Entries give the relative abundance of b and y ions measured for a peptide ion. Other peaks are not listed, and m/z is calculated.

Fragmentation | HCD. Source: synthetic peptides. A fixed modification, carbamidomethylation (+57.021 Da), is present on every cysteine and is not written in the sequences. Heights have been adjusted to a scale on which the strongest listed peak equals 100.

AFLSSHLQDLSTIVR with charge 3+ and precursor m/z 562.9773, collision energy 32
175.1190 19 y1
219.1128 60 b2
274.1874 8 y2
332.1969 7 b3
387.2714 11 y3
419.2289 3 b4
488.3191 19 y4
575.3511 48 y5
591.3355 36 y10(2+)
634.8515 22 y11(2+)
650.8303 11 b12(2+)
678.3675 63 y12(2+)
688.4352 24 y6
734.9095 100 y13(2+)
756.4039 3 b7
803.4622 34 y7
808.4437 10 y14(2+)
931.5208 56 y8
999.4894 12 b9
1044.6047 42 y9

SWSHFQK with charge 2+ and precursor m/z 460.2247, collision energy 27
147.1128 12 y1
274.1186 33 b2
275.1714 5 y2
280.1530 2 y4(2+)
323.6690 8 y5(2+)
361.1506 2 b3
416.7086 14 y6(2+)
422.2398 18 y3
498.2096 5 b4
559.2987 16 y4
645.2780 7 b5
646.3307 100 y5
773.3365 8 b6
832.4100 3 y6

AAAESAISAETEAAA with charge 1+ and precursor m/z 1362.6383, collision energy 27
214.1186 4 b3
343.1612 13 b4
430.1932 24 b5
501.2303 100 b6
614.3144 77 b7
701.3464 39 b8
772.3835 27 b9
901.4261 42 b10
1002.4738 36 b11
1131.5165 23 b12
1202.5536 26 b13
1273.5907 9 b14

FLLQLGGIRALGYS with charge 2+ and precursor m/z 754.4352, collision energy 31
106.0499 2 y1
261.1598 88 b2
269.1132 7 y2
326.1347 2 y3
374.2438 21 b3
390.2242 2 y7(2+)
499.8109 1 b9(2+)
502.3024 14 b4
535.3295 2 b10(2+)
615.3865 4 b5
666.3569 11 y6
779.4410 4 y7
836.4625 17 y8
893.4839 100 y9
998.6146 3 b9
1006.5680 63 y10
1069.6517 2 b10
1134.6266 32 y11
1182.7357 5 b11
1239.7572 6 b12
1247.7107 22 y12
1360.7947 2 y13

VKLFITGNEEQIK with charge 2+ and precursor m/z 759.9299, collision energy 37
147.1128 24 y1
228.1707 61 b2
260.1969 18 y2
341.2547 40 b3
388.2554 18 y3
488.3231 14 b4
517.2980 24 y4
646.3406 12 y5
817.4050 40 y7
918.4527 100 y8
1031.5367 44 y9
1178.6052 44 y10
1291.6892 26 y11

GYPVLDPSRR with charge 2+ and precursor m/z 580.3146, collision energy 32
175.1190 24 y1
221.0921 4 b2
315.6695 2 y5(2+)
318.1448 10 b3
372.2116 3 y6(2+)
417.2133 5 b4
421.7458 2 y7(2+)
470.2722 100 y8(2+)
515.3049 69 y4
530.2973 3 b5
551.8038 3 y9(2+)
630.3318 6 y5
645.3243 6 b6
743.4158 8 y6
842.4843 3 y7
939.5370 8 y8
985.5101 4 b9

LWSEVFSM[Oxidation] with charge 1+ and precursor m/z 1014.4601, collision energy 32
166.0532 41 y1
253.0853 100 y2
300.1707 70 b2
387.2027 25 b3
400.1537 53 y3
499.2221 14 y4
516.2453 35 b4
615.3137 21 b5
762.3821 10 b6

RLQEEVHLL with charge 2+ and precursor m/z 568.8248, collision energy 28
245.1860 7 y2
382.2449 6 y3
446.7354 100 b7(2+)
481.3133 2 y4
503.2774 32 b8(2+)
527.2936 2 b4
656.3362 8 b5
755.4046 26 b6
892.4636 9 b7